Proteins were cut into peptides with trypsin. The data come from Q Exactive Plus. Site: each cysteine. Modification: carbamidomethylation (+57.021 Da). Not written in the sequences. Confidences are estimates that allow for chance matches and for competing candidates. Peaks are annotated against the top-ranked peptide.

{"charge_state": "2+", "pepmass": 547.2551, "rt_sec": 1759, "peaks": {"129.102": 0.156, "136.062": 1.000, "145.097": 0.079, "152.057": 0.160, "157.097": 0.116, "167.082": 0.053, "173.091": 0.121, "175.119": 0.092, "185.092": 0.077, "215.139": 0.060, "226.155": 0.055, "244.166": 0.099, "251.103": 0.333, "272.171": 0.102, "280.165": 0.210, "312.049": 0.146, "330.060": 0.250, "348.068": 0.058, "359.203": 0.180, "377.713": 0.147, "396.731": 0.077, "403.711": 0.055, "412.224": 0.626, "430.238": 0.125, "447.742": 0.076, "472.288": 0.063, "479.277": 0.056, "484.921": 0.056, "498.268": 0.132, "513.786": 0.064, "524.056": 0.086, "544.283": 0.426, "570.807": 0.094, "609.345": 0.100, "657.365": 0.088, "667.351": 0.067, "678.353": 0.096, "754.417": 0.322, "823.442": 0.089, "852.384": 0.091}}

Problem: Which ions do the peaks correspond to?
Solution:
175.119	y1 +R
430.238	y4 +SPA
544.283	y5 +N
657.365	y6 +I
754.417	y7 +P
377.713	y7++
173.091	b2 +TA
412.224	y4-H2O
823.442	y8-H3PO4
447.742	y9-H3PO4++
145.097	a2
498.268	precursor-H3PO4++

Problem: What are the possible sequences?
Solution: TAS[Phospho]PINSPAR
P(correct): 0.99

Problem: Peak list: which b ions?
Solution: b2.

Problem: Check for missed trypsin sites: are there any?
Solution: None were missed.

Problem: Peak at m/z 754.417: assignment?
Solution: Ion y7 is the peak at m/z 754.417: the last 7 residues (PINSPAR), charge 1+.

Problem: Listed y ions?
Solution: y1, y4, y5, y6 and y7.